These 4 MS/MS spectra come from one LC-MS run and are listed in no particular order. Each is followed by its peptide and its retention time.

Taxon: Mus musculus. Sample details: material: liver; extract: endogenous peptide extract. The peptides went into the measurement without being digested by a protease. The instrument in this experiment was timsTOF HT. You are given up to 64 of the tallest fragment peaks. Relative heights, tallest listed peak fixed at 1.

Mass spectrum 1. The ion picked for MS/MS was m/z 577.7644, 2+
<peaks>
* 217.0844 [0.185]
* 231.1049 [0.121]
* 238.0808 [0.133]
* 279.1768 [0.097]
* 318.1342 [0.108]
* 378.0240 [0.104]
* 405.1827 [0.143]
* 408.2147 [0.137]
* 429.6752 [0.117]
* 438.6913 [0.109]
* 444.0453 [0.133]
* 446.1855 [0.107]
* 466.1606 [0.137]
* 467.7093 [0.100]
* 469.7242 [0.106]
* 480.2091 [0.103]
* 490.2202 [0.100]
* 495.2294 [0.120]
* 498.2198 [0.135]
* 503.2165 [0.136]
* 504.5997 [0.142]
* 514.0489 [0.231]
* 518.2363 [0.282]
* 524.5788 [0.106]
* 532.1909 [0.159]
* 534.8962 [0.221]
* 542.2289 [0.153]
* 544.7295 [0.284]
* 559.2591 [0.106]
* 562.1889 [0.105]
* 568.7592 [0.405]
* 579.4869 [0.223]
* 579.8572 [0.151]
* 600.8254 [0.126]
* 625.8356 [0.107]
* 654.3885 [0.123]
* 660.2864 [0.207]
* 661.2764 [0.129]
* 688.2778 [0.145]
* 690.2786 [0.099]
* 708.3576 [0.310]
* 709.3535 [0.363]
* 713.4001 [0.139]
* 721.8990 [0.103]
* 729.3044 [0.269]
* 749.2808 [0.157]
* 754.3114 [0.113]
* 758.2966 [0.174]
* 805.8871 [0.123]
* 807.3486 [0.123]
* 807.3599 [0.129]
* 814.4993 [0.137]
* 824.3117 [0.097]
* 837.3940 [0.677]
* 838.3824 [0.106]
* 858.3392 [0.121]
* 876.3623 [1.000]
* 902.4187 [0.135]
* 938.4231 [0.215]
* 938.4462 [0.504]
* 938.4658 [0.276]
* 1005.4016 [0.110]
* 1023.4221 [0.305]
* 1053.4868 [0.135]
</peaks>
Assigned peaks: 217.08 -> b(2)+, 318.13 -> b(3)+, 408.21 -> y(3)+, 429.68 -> b(8)-H2O++, 438.69 -> b(8)++, 469.72 -> y(8)++, 503.22 -> b(9)-H2O++, 518.24 -> y(9)-H2O++, 562.19 -> b(5)+, 568.76 -> p-H2O++, 708.36 -> y(6)+, 729.30 -> b(7)-H2O+, 837.39 -> y(7)+, 858.34 -> b(8)-H2O+, 876.36 -> b(8)+, 938.45 -> y(8)+, 1005.40 -> b(9)-H2O+, 1023.42 -> b(9)+, 1053.49 -> y(9)+
Plausible peptides:
1) TDTEDKGEFL (0.99)
Recorded at 18.9 min

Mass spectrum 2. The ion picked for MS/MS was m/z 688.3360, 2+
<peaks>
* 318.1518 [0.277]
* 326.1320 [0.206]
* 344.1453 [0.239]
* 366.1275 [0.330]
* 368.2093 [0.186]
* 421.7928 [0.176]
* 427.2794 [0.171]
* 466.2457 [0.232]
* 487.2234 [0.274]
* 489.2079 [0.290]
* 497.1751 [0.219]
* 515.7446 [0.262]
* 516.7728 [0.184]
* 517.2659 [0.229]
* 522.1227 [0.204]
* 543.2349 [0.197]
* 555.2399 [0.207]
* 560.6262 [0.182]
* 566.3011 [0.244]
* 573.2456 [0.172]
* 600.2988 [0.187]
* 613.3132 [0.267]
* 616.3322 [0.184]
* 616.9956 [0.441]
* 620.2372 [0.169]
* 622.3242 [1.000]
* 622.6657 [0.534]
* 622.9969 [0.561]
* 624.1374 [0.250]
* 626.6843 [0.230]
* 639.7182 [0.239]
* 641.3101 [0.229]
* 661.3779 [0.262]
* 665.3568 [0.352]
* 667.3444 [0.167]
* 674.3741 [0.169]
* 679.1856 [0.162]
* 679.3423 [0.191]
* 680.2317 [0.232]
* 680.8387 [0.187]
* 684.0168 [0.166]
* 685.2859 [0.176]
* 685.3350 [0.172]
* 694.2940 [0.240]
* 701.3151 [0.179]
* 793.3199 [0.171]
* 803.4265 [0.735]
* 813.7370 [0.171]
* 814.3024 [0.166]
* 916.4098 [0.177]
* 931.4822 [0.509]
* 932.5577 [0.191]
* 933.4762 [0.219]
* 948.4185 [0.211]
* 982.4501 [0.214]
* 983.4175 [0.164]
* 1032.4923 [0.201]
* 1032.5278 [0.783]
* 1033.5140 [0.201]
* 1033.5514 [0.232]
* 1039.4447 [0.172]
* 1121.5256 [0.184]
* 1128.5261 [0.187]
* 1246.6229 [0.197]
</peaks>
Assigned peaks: 326.13 -> b(3)-H2O+, 344.15 -> b(3)+, 466.25 -> y(9)++, 516.77 -> y(10)++, 555.24 -> b(5)-H2O+, 566.30 -> y(11)++, 573.25 -> b(5)+, 674.37 -> y(7)+, 679.34 -> p-H2O++, 803.43 -> y(8)+, 931.48 -> y(9)+, 982.45 -> b(9)-H2O+, 983.42 -> b(9)-NH3+, 1032.53 -> y(10)+, 1128.53 -> b(11)+, 1246.62 -> y(12)+
Plausible peptides:
1) EDVTQEQLGGAKT (0.99)
Recorded at 12.0 min

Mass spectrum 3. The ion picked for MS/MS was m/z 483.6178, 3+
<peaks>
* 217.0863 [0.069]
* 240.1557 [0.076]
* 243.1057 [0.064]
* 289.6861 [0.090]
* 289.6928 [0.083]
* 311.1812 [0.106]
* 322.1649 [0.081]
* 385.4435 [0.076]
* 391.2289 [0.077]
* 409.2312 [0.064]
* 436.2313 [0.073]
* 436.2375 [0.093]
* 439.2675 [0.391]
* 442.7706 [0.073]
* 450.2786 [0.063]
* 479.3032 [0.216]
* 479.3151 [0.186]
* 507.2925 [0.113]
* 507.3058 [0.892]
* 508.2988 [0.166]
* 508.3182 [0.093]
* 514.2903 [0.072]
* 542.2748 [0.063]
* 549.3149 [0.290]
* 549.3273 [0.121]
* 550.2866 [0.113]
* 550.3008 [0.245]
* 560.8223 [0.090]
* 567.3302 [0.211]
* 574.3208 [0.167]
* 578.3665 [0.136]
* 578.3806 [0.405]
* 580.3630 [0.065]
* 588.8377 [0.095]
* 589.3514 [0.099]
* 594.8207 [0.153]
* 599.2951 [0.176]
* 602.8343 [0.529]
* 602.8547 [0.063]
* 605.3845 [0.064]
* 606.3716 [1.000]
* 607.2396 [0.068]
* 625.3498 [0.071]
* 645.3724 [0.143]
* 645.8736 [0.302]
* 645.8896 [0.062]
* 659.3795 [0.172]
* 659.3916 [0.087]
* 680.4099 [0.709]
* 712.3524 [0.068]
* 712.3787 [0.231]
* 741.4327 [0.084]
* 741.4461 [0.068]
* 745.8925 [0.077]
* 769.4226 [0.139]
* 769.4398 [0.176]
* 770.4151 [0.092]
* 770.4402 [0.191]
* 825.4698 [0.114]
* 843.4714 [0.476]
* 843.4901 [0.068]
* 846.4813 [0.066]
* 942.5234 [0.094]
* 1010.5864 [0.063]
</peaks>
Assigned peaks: 311.18 -> b(3)+, 436.23 -> int. LQHG, 439.27 -> y(4)+, 507.31 -> b(5)+, 542.27 -> int. YLQH, 550.30 -> y(5)-NH3+, 567.33 -> y(5)+, 574.32 -> b(10)++, 578.38 -> a(6)+, 589.35 -> b(6)-NH3+, 602.83 -> b(11)++, 606.37 -> b(6)+, 659.38 -> b(12)++, 680.41 -> y(6)+, 741.45 -> a(7)+, 769.44 -> b(7)+, 843.47 -> y(7)+, 942.52 -> y(8)+, 1010.59 -> b(9)+
Plausible peptides:
1) GPRPVVYLQHGLL (0.99)
Recorded at 33.1 min

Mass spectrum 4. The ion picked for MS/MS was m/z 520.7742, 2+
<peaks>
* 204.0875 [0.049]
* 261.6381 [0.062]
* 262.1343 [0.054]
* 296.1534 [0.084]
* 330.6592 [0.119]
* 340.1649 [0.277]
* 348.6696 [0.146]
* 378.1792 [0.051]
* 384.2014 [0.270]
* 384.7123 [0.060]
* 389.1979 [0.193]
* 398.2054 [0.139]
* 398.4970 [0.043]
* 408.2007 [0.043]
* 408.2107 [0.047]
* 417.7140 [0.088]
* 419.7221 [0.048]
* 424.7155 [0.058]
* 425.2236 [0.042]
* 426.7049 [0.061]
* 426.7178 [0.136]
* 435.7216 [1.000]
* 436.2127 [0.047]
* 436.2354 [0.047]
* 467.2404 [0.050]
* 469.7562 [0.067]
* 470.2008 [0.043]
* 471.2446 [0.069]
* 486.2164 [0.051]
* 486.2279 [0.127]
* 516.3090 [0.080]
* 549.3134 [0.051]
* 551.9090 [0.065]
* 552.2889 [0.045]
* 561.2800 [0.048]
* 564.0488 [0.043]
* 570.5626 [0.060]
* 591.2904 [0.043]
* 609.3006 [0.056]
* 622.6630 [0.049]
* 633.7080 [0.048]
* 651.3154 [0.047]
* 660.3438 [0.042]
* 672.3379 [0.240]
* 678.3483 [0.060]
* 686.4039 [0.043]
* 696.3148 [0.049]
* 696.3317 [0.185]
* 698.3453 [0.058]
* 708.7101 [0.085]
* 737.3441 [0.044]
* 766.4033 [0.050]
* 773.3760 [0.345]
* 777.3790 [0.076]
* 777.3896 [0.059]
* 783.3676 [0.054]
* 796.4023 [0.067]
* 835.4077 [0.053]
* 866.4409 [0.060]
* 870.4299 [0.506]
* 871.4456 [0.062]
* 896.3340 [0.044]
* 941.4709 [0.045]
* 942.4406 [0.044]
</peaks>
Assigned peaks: 424.72 -> b(9)-H2O++, 426.72 -> y(9)-H2O++, 435.72 -> y(9)++, 471.24 -> y(10)++, 486.23 -> y(5)+, 609.30 -> int. PTSVHS, 672.34 -> y(7)+, 773.38 -> y(8)+, 866.44 -> b(9)+, 870.43 -> y(9)+, 941.47 -> y(10)+
Plausible peptides:
1) VAPTSVHSSVG (0.99)
Recorded at 9.7 min